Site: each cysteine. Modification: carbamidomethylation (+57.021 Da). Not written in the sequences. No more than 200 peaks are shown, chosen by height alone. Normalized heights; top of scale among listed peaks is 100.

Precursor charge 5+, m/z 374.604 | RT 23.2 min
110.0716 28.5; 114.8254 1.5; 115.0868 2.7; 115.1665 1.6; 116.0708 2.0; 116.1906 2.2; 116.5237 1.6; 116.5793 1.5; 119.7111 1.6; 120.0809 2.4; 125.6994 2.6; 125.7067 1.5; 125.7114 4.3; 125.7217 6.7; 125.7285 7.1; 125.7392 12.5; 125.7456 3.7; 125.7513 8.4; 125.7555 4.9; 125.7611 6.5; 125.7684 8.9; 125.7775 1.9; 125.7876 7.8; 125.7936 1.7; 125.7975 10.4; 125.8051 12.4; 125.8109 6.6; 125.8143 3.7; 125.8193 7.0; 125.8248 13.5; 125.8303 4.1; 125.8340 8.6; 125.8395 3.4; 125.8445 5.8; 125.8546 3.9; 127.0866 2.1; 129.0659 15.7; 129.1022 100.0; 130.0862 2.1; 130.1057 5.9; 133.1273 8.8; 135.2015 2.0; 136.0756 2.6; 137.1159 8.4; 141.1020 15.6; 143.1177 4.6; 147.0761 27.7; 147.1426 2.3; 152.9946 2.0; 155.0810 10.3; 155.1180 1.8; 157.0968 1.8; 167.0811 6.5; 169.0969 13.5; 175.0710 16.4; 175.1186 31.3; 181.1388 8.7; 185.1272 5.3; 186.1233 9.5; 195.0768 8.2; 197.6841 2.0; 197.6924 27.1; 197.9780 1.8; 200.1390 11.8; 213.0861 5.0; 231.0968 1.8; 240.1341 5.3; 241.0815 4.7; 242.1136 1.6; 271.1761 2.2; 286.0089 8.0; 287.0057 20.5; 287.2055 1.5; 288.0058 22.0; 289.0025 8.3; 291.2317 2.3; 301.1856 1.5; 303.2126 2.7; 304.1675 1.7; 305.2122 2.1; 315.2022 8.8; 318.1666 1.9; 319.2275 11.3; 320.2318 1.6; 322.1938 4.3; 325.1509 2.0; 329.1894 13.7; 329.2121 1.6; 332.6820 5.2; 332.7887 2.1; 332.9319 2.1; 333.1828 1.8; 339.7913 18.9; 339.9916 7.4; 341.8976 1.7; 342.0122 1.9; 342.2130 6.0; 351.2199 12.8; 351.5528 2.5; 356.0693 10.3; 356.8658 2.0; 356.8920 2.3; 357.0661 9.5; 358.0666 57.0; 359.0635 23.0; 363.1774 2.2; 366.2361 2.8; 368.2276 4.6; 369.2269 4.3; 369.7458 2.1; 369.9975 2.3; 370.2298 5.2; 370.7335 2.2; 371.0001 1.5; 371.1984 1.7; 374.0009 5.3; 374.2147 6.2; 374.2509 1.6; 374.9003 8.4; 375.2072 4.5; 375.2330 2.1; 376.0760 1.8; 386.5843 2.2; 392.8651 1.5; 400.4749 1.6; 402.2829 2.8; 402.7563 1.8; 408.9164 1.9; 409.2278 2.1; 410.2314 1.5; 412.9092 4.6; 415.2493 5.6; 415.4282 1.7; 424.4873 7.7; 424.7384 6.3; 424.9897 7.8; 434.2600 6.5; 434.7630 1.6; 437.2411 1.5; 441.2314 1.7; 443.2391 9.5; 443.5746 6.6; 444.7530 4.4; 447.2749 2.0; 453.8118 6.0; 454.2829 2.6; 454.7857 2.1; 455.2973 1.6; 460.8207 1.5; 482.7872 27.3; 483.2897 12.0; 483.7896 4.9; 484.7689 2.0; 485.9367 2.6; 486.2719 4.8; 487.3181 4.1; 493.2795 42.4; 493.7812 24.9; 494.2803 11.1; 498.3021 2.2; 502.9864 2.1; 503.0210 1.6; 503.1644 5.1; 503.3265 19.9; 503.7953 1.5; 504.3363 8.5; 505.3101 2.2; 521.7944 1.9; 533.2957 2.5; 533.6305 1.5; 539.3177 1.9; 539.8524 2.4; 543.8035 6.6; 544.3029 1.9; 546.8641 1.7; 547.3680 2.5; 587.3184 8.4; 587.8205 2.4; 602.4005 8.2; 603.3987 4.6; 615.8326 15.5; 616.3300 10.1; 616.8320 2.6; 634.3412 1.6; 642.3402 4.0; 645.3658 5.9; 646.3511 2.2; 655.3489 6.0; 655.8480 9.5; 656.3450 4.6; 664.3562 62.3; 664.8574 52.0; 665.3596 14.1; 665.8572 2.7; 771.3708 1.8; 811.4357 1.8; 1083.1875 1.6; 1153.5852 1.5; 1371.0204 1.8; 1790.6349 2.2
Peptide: SSPAAKPGSTPSRPSSAKR (very strong)
Molecular formula: C77H133N27O27
Calculated mass: 1867.9864 Da
Species: Homo sapiens
Observed mass: 1867.984 Da
Residues whose order the peaks leave open: S12-R13, S15-A17
Labelled peaks: y1 +R 175.1186 | y2 +K 303.2126 | y6 645.3658 | y8^2+ +SR 444.7530 | y9^2+ +P 493.2795 | y9^3+ 329.1894 | y10^2+ +T 543.8035 | y11^2+ +S 587.3184 | y12^2+ +G 615.8326 | y13^2+ +P 664.3562 | y13^3+ 443.2391 | y14^3+ +K 485.9367 | y16^3+ +AA 533.2957 | y17^5+ +P 339.7913 | b2 +SS 175.0710 | b14^3+ 441.2314 | y9-NH3^2+ 484.7689 | y13-H2O^2+ 655.3489 | y13-NH3^2+ 655.8480 | b4-H2O 325.1509 | a2 147.0761 | precursor-NH3^5+ 371.1984 | int. PAA 240.1341 | int. PGS 242.1136 | int. AAK 271.1761 | int. PAAK 368.2276 | y17^5+ 13C 339.9916 | y13^3+ 13C 443.5746 | y9^2+ 13C 493.7812 | y9^2+ 13C2 494.2803 | y16^3+ 13C 533.6305 | y10^2+ 13C 544.3029 | y11^2+ 13C 587.8205 | y12^2+ 13C 616.3300 | y12^2+ 13C2 616.8320 | y13-NH3^2+ 13C 656.3450 | y13^2+ 13C 664.8574 | y13^2+ 13C2 665.3596 | y13^2+ 13C3 665.8572

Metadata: The specimen is from Homo sapiens. Experimental condition: material: Burkitt lymphoma cells; extract: phosphotyrosine enrichment; method: Q Exactive LC-MS/MS. Protease: trypsin. Fragmentation mode: HCD.